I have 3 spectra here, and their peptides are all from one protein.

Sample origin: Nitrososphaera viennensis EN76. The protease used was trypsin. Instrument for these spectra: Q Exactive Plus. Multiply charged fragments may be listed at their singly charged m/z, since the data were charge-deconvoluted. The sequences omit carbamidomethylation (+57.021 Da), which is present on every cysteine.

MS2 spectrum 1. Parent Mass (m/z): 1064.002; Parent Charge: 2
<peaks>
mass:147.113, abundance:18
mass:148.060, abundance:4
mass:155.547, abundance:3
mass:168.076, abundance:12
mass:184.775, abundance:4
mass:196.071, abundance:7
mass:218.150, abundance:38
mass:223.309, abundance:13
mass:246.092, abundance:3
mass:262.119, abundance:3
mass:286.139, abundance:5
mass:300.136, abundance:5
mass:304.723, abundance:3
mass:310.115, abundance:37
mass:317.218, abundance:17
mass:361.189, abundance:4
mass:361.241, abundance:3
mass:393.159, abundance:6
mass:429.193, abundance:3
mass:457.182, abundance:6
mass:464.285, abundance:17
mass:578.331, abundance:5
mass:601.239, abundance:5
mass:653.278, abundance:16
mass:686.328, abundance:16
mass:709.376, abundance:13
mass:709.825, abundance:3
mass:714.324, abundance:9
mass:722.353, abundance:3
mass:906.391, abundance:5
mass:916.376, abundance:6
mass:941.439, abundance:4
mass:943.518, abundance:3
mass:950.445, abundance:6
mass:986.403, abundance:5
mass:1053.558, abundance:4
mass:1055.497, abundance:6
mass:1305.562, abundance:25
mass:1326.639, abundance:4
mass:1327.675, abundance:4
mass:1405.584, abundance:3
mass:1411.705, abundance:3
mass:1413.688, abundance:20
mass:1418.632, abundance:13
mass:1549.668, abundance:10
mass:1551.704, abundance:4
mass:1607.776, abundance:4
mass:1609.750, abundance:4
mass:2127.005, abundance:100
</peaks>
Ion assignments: 147.113 (y1 +K) | 218.150 (y2 +A) | 317.218 (y3 +V) | 464.285 (y4 +F) | 578.331 (y5 +N) | 709.376 (y6 +M) | 1326.639 (y11) | 1413.688 (y12 +S) | 1607.776 (y14 +GH) | 286.139 (b3 +IDG) | 714.324 (b7) | 916.376 (b9 +SD) | 1305.562 (b12 +FNQ) | 653.278 (b12++) | 1418.632 (b13 +I) | 709.825 (b13++) | 1549.668 (b14 +M) | 941.439 (y17-NH3++) | 686.328 (a7) | 1055.497 (parent-NH3++) | 2127.005 (parent) | 246.092 (int(MN)) | 262.119 (int(FN)) | 361.189 (int(NFV)) | 393.159 (int(MNF))
Proposed peptides:
1. IDGFSGHSDFNQIMNFVAK 99%

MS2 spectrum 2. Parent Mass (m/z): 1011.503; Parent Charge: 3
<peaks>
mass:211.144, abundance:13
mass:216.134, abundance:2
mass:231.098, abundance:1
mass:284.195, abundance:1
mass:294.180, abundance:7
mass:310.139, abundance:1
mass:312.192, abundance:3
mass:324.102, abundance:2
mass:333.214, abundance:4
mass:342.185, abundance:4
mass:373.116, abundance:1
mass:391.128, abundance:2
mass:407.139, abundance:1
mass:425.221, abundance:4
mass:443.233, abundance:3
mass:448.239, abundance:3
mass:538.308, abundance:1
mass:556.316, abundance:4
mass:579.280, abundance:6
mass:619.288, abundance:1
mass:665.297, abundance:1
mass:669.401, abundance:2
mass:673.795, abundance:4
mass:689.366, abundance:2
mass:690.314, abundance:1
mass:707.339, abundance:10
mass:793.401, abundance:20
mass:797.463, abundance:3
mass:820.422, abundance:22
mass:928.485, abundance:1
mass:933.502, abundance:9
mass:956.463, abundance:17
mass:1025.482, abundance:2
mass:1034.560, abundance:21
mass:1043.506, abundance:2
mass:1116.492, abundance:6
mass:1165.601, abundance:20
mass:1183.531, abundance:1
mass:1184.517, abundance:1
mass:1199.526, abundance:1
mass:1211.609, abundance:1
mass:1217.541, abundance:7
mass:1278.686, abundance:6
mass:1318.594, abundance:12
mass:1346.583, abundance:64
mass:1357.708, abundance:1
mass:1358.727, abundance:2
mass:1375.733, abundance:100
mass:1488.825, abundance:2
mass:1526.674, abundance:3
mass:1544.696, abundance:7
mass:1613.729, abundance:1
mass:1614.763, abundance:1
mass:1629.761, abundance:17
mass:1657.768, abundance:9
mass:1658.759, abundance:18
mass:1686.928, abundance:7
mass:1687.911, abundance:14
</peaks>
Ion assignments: 333.214 (y3 +SVK) | 448.239 (y4 +D) | 579.280 (y5 +M) | 707.339 (y6 +Q) | 820.422 (y7 +L) | 933.502 (y8 +L) | 1034.560 (y9 +T) | 1165.601 (y10 +M) | 1278.686 (y11 +L) | 1375.733 (y12 +P) | 1488.825 (y13 +L) | 1686.928 (y15 +PT) | 793.401 (b7) | 956.463 (b8 +Y) | 1116.492 (b9 +C) | 1217.541 (b10 +T) | 1346.583 (b11 +E) | 673.795 (b11++) | 1544.696 (b13 +PT) | 1657.768 (b14 +L) | 690.314 (y6-NH3) | 1199.526 (b10-H2O) | 1526.674 (b13-H2O) | 1318.594 (a11) | 211.144 (int(LP)) | 231.098 (int(TE)) | 294.180 (int(PTL-H2O)) | 312.192 (int(PTL)) | 324.102 (int(YC)) | 342.185 (int(PLM)) | 373.116 (int(CTE-H2O)) | 391.128 (int(CTE)) | 443.233 (int(PLMT)) | 556.316 (int(PLMTL)) | 669.401 (int(PLMTLL)) | 1658.759 (b14 M+1)
Proposed peptides:
1. YGYRGPVYCTEPTLPLMTLLQMDSVK 99%

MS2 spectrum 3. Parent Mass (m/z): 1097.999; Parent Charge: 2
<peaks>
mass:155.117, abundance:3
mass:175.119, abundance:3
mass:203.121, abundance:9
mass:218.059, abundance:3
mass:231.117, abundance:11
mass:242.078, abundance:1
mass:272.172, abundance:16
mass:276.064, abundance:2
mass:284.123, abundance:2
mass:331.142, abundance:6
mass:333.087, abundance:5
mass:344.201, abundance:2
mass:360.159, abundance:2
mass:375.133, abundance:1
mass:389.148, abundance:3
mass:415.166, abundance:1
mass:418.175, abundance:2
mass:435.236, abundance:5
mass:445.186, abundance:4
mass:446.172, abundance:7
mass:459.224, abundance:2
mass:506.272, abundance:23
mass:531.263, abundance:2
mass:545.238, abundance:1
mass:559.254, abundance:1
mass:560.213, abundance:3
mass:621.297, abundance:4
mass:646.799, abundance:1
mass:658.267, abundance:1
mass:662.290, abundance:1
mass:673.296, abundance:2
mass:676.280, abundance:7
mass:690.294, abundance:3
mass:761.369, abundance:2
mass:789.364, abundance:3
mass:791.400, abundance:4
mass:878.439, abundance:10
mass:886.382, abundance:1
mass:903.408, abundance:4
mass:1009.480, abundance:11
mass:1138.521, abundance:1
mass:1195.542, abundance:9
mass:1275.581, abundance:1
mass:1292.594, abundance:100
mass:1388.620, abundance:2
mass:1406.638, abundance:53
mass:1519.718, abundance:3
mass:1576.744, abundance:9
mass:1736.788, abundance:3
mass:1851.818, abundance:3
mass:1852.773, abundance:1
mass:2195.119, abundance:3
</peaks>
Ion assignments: 175.119 (y1 +R) | 272.172 (y2 +P) | 435.236 (y3 +Y) | 506.272 (y4 +A) | 621.297 (y5 +D) | 791.400 (y7 +GL) | 878.439 (y8 +S) | 1009.480 (y9 +M) | 1138.521 (y10 +E) | 1195.542 (y11 +G) | 1292.594 (y12 +P) | 646.799 (y12++) | 1406.638 (y13 +N) | 1519.718 (y14 +I) | 1576.744 (y15 +G) | 1736.788 (y16 +C) | 1851.818 (y17 +D) | 231.117 (b2 +VM) | 344.201 (b3 +L) | 459.224 (b4 +D) | 676.280 (b6 +CG) | 789.364 (b7 +I) | 903.408 (b8 +N) | 1275.581 (y12-NH3) | 1388.620 (y13-H2O) | 658.267 (b6-H2O) | 886.382 (b8-NH3) | 203.121 (a2) | 761.369 (a7) | 218.059 (int(CG)) | 276.064 (int(DC)) | 284.123 (int(PGE)) | 331.142 (int(CGI)) | 333.087 (int(DCG)) | 360.159 (int(MLD)) | 389.148 (int(LDC)) | 415.166 (int(PGEM)) | 445.186 (int(CGIN)) | 446.172 (int(LDCG))
Proposed peptides:
1. VMLDCGINPGEMSGLDAYPR 99%

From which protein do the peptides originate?
Transcription termination factor FttA (fttA, A0A060HNU8).

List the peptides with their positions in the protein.
VMLDCGINPGEMSGLDAYPR (273-292), YGYRGPVYCTEPTLPLMTLLQMDSVK (325-350), IDGFSGHSDFNQIMNFVAK (640-658).

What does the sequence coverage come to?
Coverage by residue: 65 of 701 (9%).